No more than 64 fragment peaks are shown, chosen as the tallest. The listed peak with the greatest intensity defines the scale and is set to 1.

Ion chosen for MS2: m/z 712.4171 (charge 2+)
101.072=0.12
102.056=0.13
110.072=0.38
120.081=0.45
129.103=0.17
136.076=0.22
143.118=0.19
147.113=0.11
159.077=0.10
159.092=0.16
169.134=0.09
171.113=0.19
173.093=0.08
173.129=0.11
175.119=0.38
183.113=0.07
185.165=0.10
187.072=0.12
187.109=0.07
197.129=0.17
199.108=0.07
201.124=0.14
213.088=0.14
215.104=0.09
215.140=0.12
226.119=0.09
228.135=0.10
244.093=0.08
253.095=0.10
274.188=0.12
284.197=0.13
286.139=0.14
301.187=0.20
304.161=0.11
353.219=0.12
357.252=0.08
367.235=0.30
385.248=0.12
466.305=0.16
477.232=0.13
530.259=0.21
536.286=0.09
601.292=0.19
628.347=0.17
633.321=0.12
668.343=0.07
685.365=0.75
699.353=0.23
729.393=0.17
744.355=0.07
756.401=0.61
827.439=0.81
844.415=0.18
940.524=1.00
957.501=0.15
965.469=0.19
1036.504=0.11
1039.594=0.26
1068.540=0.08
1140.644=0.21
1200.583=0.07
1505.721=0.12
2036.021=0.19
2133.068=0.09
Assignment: GLLTVLAAGPQEVR
Assignment confidence: 0.99
Theoretical neutral mass: 1422.8195 Da
Error: +0.1 ppm
Share of listed intensity explained: 54%
Bonds covered: 10 of 13
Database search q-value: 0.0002
Protein: 2-(Hydroxymethyl)glutarate dehydrogenase (hgd, A0ABY3Z929)
Residues: 131-144
Residues whose order the peaks leave open: G1-L2, P10-E12
Peak annotations:
101.072=0.12 = imm(Q)
102.056=0.13 = imm(E)
110.072=0.38 = none
120.081=0.45 = none
129.103=0.17 = none
136.076=0.22 = none
143.118=0.19 = a2
147.113=0.11 = none
159.077=0.10 = none
159.092=0.16 = none
169.134=0.09 = none
171.113=0.19 = b2
173.093=0.08 = none
173.129=0.11 = int TV-CO
175.119=0.38 = y1
183.113=0.07 = int TV-H2O
185.165=0.10 = none
187.072=0.12 = none
187.109=0.07 = none
197.129=0.17 = int LT-H2O
199.108=0.07 = none
201.124=0.14 = int TV
213.088=0.14 = none
215.104=0.09 = none
215.140=0.12 = int LT
226.119=0.09 = int PQ
228.135=0.10 = none
244.093=0.08 = none
253.095=0.10 = none
274.188=0.12 = y2
284.197=0.13 = b3
286.139=0.14 = none
301.187=0.20 = none
304.161=0.11 = none
353.219=0.12 = none
357.252=0.08 = a4
367.235=0.30 = b4-H2O
385.248=0.12 = b4
466.305=0.16 = b5-H2O
477.232=0.13 = none
530.259=0.21 = none
536.286=0.09 = none
601.292=0.19 = none
628.347=0.17 = y5
633.321=0.12 = none
668.343=0.07 = y6-NH3
685.365=0.75 = y6
699.353=0.23 = none
729.393=0.17 = none
744.355=0.07 = none
756.401=0.61 = y7
827.439=0.81 = y8
844.415=0.18 = none
940.524=1.00 = y9
957.501=0.15 = none
965.469=0.19 = none
1036.504=0.11 = none
1039.594=0.26 = y10
1068.540=0.08 = none
1140.644=0.21 = y11
1200.583=0.07 = none
1505.721=0.12 = none
2036.021=0.19 = none
2133.068=0.09 = none

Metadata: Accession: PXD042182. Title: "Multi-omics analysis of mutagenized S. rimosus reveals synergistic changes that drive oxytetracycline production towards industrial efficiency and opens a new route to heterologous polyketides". Organism(s): Streptomyces rimosus subsp. rimosus. Experimental condition: material: cells. Proteins were proteolysed with trypsin. The mass spectrometer was Q Exactive HF. Peaks come from MaxQuant's processed lists, in which most multiply charged fragments are given as 1+.